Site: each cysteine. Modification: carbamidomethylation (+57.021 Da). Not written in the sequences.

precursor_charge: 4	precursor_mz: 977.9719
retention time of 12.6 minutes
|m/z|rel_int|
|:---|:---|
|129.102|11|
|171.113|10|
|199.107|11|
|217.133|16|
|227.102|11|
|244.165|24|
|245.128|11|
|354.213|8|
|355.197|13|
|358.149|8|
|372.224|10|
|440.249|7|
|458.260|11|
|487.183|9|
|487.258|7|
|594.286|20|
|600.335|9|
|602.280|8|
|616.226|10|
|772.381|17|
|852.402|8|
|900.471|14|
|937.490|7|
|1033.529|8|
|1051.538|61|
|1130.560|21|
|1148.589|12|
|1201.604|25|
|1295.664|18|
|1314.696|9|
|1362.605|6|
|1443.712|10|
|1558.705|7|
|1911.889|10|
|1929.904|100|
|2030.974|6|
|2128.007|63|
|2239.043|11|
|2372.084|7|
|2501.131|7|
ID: KLESPPPSTNPFLEDEPTPEMEELATEKGDLDQPK
Probability correct: 99%
Mods: none | Chemical formula: C170H266N40O63S | Monoisotopic mass: 3907.8561 Da | Precursor mass error: +0.6 ppm | Explained intensity: 97% | Bond coverage: 21 of 34 | Order taken from the database: K1-S4, P5-T9, D15-E16, P19-E20, M21-E22, T26-E27, G29-D30, P34-K35
Fragment annotation: {"1929.904": "y17", "2128.007": "y19", "1051.538": "b10", "1201.604": "y11", "244.165": "y2", "1130.560": "y10", "594.286": "int PPPSTN", "1295.664": "b12", "772.381": "y7", "217.133": "int PF-CO", "900.471": "y8", "355.197": "y3-NH3", "1148.589": "b11", "199.107": "int PT", "227.102": "int EP", "458.260": "b4", "2239.043": "y20-H2O", "245.128": "int PF", "129.102": "y1-H2O", "1443.712": "y13", "372.224": "y3", "616.226": "int PEMEE", "1911.889": "y17-H2O", "171.113": "int PT-CO", "487.183": "int PEME", "1314.696": "y12", "600.335": "y5", "602.280": "int PFLED", "354.213": "y3-H2O", "1033.529": "b10-H2O", "852.402": "y15++", "487.258": "y4", "2372.084": "y21", "937.490": "b9", "2501.131": "y22", "440.249": "b4-H2O", "2030.974": "y18"}

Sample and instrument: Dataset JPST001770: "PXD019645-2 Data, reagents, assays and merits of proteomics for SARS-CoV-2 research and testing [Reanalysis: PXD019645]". The peptides result from digestion with trypsin. Instrument = Orbitrap Fusion Lumos.